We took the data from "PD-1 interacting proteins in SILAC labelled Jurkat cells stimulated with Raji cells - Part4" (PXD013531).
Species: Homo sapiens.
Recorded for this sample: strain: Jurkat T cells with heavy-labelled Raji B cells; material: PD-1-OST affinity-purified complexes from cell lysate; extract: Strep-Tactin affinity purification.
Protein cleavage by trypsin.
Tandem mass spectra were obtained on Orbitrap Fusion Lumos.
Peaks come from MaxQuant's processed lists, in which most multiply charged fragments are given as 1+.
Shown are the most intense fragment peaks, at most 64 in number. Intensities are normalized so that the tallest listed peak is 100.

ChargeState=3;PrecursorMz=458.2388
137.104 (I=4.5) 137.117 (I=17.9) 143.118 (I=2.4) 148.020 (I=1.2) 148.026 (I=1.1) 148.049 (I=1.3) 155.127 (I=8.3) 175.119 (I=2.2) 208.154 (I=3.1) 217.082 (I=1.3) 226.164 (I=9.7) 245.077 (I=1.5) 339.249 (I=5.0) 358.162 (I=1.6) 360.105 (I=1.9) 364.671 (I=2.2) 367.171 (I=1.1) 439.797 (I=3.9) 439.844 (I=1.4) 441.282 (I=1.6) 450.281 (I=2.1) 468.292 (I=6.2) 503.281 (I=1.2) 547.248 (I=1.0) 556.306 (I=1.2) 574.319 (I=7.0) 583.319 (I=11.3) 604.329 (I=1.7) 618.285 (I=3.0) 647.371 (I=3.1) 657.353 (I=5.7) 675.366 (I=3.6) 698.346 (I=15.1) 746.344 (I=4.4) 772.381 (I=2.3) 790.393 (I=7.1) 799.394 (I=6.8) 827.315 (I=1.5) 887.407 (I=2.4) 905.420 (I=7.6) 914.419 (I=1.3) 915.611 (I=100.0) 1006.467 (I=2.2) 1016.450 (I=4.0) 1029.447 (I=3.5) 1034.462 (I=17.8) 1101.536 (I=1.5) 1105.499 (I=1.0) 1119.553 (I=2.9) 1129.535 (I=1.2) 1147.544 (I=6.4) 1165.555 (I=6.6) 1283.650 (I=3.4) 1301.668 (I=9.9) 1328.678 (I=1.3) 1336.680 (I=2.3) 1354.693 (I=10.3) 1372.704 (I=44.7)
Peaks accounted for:
ion	m/z
y1 +K[Label:13C(6)15N(2)]	155.13
y2 +A	226.16
y3 +I	339.25
y4 +E	468.29
y5 +D	583.32
y6 +D	698.35
y7 +T	799.39
y8 +D	914.42
y9 +D	1029.45
y10 +K[Label:13C(6)15N(2)]	1165.56
y11 +K[Label:13C(6)15N(2)]	1301.67
b2 +AK[Label:13C(6)15N(2)]	208.15
b5 +K[Label:13C(6)15N(2)]DD	574.32
b6 +T	675.37
b7 +D	790.39
b8 +D	905.42
b9 +E	1034.46
b10 +I	1147.54
y1-H2O	137.12
y4-H2O	450.28
y11-H2O	1283.65
b4-H2O	441.28
b5-H2O	556.31
b6-H2O	657.35
b7-H2O	772.38
b8-H2O	887.41
b9-H2O	1016.45
b10-H2O	1129.54
a6	647.37
a9	1006.47
a10	1119.55
prec	1372.70
internal-DT	217.08
internal-DE	245.08
internal-DEI	358.16
internal-DDE	360.11
internal-K[Label:13C(6)15N(2)]DD	367.17
internal-K[Label:13C(6)15N(2)]K[Label:13C(6)15N(2)]DD	503.28
Rank 1: AK[Label:13C(6)15N(2)]K[Label:13C(6)15N(2)]DDTDDEIAK[Label:13C(6)15N(2)] - 99%
Modified residues: a heavy SILAC label on K2, a heavy SILAC label on K3 and a heavy SILAC label on K12
Calculated mass: 1371.6944 Da
Precursor mass error: +0.1 ppm
Bonds covered: 11 of 11
Organism: Homo sapiens
Residues whose order the peaks leave open: none